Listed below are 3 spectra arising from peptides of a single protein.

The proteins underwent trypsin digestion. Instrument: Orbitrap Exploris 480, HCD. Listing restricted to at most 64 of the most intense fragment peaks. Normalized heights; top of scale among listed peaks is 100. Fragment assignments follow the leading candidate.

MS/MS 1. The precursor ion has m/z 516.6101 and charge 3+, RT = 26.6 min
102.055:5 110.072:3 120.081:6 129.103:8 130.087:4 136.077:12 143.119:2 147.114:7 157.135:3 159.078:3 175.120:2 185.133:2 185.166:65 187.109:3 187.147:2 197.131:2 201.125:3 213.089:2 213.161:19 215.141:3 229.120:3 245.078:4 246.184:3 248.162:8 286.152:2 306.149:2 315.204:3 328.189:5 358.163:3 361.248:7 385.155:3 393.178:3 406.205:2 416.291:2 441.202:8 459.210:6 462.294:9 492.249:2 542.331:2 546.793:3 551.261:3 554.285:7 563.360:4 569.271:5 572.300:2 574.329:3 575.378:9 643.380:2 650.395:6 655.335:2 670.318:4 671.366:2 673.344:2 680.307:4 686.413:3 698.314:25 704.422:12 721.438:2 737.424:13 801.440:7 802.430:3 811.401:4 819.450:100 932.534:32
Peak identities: 147.114 y1 +K; 246.184 y2 +V; 416.291 y4 +AV; 563.360 y5 +F; 650.395 y6 +S; 737.424 y7 +S; 286.152 b2 +ER; 569.271 b5 +PGE; 698.314 b6 +E; 811.401 b7 +L; 406.205 b7++; 129.103 y1-H2O; 130.087 y1-NH3; 551.261 b5-H2O; 680.307 b6-H2O; 441.202 b8-NH3++; 102.055 a1; 670.318 a6; 306.149 internal SFA; 393.178 internal SSFA; 459.210 internal EELS; 120.081 imm(F)
Plausible peptides:
- ERPGEELSSFAVVK (99%)
Another precursor seems to contribute: VLDELTLTK [z=2] - 213.161 b2; 248.162 y2; 328.189 b3; 361.248 y3; 462.294 y4; 575.378 y5; 671.366 b6; 704.422 y6; 819.450 y7; 932.534 y8

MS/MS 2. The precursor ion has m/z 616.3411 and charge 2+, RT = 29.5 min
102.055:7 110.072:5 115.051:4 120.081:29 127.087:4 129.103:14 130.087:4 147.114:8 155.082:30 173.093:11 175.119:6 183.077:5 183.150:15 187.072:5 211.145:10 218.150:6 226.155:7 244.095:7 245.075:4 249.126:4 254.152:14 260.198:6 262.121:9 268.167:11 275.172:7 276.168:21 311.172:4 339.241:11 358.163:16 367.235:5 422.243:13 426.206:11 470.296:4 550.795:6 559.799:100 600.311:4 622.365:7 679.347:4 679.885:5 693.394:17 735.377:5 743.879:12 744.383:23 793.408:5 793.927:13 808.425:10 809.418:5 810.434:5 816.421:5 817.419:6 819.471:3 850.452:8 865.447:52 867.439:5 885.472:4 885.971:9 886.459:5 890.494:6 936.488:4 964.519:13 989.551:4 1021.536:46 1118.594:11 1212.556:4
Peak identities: 147.114 y1 +K; 218.150 y2 +A; 275.172 y3 +G; 422.243 y4 +F; 622.365 y6 +SI; 693.394 y7 +A; 808.425 y8 +D; 865.447 y9 +G; 964.519 y10 +V; 1021.536 y11 +G; 1118.594 y12 +P; 559.799 y12++; 211.145 b2 +LP; 268.167 b3 +G; 367.235 b4 +V; 810.434 b9; 129.103 y1-H2O; 130.087 y1-NH3; 550.795 y12-H2O++; 679.347 b8-H2O; 183.150 a2; 339.241 a4; 127.087 internal PG-CO; 155.082 internal PG; 187.072 internal DA; 244.095 internal GDA; 254.152 internal PGV; 311.172 internal PGVG; 120.081 imm(F)
Plausible peptides:
- LPGVGDASIFGAK (99%)

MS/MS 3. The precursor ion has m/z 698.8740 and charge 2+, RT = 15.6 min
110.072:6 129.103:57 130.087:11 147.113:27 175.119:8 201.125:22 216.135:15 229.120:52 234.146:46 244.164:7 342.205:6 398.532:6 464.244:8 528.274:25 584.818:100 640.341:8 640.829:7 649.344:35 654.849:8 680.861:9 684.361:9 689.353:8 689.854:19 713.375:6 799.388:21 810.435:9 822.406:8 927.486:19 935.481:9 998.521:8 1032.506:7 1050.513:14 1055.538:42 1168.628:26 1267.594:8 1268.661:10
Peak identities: 147.113 y1 +K; 234.146 y2 +S; 684.361 y6; 799.388 y7 +D; 927.486 y8 +K; 464.244 y8++; 998.521 y9 +A; 1055.538 y10 +G; 528.274 y10++; 1168.628 y11 +L; 584.818 y11++; 649.344 y12++ +E; 229.120 b2 +VE; 342.205 b3 +L; 1050.513 b10; 129.103 y1-H2O; 130.087 y1-NH3; 216.135 y2-H2O; 640.341 y12-H2O++; 640.829 y12-NH3++; 1032.506 b10-H2O; 201.125 a2
Plausible peptides:
- VELGAKDYSSISK (99%)

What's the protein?
Hydrophobe/amphiphile efflux-1 family RND transporter (C3Y92_13040, A0A4P6HPS4, Solidesulfovibrio carbinolicus).

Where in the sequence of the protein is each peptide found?
LPGVGDASIFGAK (170-182), VELGAKDYSSISK (272-284), ERPGEELSSFAVVK (635-648).

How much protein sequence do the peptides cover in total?
Covered residues: 40/1049 (4%).